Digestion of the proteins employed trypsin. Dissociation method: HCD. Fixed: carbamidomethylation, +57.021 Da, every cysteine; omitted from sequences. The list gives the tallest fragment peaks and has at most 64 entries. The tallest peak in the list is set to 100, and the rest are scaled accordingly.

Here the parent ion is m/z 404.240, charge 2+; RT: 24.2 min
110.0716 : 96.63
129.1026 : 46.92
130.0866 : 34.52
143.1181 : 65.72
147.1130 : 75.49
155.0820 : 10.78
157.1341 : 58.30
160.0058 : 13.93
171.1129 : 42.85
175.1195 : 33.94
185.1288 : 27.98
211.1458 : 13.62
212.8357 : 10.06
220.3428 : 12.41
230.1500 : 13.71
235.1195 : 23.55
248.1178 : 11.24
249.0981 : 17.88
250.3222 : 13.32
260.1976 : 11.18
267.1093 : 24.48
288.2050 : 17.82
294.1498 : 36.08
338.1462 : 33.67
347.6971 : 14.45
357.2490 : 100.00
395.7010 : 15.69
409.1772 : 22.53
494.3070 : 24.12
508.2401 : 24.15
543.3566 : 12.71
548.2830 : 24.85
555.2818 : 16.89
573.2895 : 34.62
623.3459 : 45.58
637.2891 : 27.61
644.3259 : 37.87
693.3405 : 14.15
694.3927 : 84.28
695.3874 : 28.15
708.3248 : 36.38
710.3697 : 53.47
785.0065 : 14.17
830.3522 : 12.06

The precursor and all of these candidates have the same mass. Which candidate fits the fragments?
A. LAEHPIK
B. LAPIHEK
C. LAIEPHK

LAEHPIK (A). Ion types: b and y; matched: 9 for A, 5 for B and 5 for C.

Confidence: highly likely
Peak assignments:
m/z 147.11: y1
m/z 260.20: y2
m/z 357.25: y3
m/z 494.31: y4
m/z 623.35: y5
m/z 694.39: y6
m/z 347.70: y6²⁺
m/z 185.13: b2
m/z 548.28: b5
m/z 129.10: y1-H2O
m/z 130.09: y1-NH3
m/z 157.13: a2
m/z 211.15: internal PI
m/z 235.12: internal HP
m/z 249.10: internal EH-H2O
m/z 267.11: internal EH
m/z 338.15: internal AEH
m/z 110.07: H immonium